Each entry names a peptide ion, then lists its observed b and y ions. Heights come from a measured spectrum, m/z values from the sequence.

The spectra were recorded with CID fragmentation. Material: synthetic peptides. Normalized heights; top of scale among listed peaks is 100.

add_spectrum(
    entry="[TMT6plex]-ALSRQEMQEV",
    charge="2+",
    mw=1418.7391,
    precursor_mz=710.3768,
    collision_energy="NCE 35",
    peaks={301.207: (11, "b1"), 393.245: (6, "b5^2+"), 414.291: (9, "b2"), 457.766: (23, "b6^2+"), 501.323: (9, "b3"), 523.287: (11, "b7^2+"), 587.316: (49, "b8^2+"), 651.837: (100, "b9^2+"), 657.424: (9, "b4"), 785.483: (3, "b5"), 914.526: (11, "b6"), 919.430: (3, "y7"), 1006.462: (11, "y8"), 1045.566: (11, "b7"), 1119.546: (17, "y9"), 1173.625: (9, "b8")}
)

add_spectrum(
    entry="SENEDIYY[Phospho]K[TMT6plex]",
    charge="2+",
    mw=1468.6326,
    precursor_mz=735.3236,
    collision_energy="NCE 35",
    peaks={331.125: (2, "b3"), 376.276: (16, "y1"), 460.167: (6, "b4"), 570.265: (2, "y6^2+"), 575.194: (17, "b5"), 619.305: (46, "y2"), 627.286: (22, "y7^2+"), 688.278: (28, "b6"), 691.808: (5, "y8^2+"), 782.369: (100, "y3"), 851.342: (11, "b7"), 895.453: (23, "y4"), 1010.480: (17, "y5"), 1094.371: (6, "b8"), 1139.522: (2, "y6"), 1253.565: (1, "y7")}
)

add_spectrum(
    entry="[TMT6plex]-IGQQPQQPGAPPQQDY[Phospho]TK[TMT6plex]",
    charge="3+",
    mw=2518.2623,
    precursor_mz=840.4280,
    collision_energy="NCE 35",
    peaks={376.276: (1, "y1"), 477.323: (1, "y2"), 594.779: (3, "y7^2+"), 643.305: (100, "y8^2+"), 656.393: (6, "b4"), 678.824: (1, "y9^2+"), 720.353: (1, "y3"), 755.861: (41, "y11^2+"), 819.890: (9, "y12^2+"), 881.504: (3, "b6"), 932.446: (5, "y14^2+"), 1009.563: (20, "b7"), 1163.637: (1, "b9"), 1188.550: (2, "y7"), 1234.674: (30, "b10"), 1285.603: (5, "y8")}
)

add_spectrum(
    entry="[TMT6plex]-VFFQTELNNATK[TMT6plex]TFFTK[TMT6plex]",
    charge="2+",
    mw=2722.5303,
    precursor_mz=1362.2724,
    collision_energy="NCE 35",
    peaks={476.307: (10, "b2"), 477.323: (18, "y2"), 623.375: (14, "b3"), 624.392: (21, "y3"), 701.429: (3, "y8^2+"), 751.434: (27, "b4"), 758.450: (4, "y9^2+"), 771.460: (29, "y4"), 815.472: (7, "y10^2+"), 852.482: (25, "b5"), 872.014: (7, "y11^2+"), 872.508: (74, "y5"), 926.522: (11, "b12^2+"), 936.535: (11, "y12^2+"), 977.046: (10, "b13^2+"), 981.524: (51, "b6"), 987.059: (15, "y13^2+"), 1051.088: (10, "y14^2+"), 1094.608: (48, "b7"), 1124.114: (41, "b15^2+"), 1124.623: (5, "y15^2+"), 1174.638: (25, "b16^2+"), 1198.157: (75, "y16^2+"), 1208.651: (27, "b8"), 1229.766: (29, "y6"), 1322.694: (47, "b9"), 1330.813: (100, "y7"), 1393.731: (21, "b10"), 1401.851: (32, "y8"), 1494.779: (12, "b11"), 1515.894: (41, "y9"), 1629.937: (69, "y10"), 1743.021: (62, "y11"), 1852.037: (38, "b12"), 1872.063: (23, "y12"), 1953.085: (23, "b13"), 1973.111: (34, "y13")}
)

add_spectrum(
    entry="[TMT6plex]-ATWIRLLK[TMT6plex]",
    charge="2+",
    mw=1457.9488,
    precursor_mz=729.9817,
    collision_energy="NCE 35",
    peaks={301.207: (23, "b1"), 376.276: (67, "y1"), 379.776: (5, "y4^2+"), 402.255: (20, "b2"), 429.263: (12, "b5^2+"), 436.318: (2, "y5^2+"), 485.805: (8, "b6^2+"), 489.360: (26, "y2"), 529.358: (17, "y6^2+"), 542.347: (15, "b7^2+"), 579.882: (18, "y7^2+"), 588.334: (30, "b3"), 602.444: (47, "y3"), 701.418: (100, "b4"), 758.545: (18, "y4"), 857.519: (29, "b5"), 871.629: (23, "y5"), 970.604: (11, "b6"), 1057.708: (26, "y6"), 1083.688: (42, "b7"), 1158.756: (33, "y7")}
)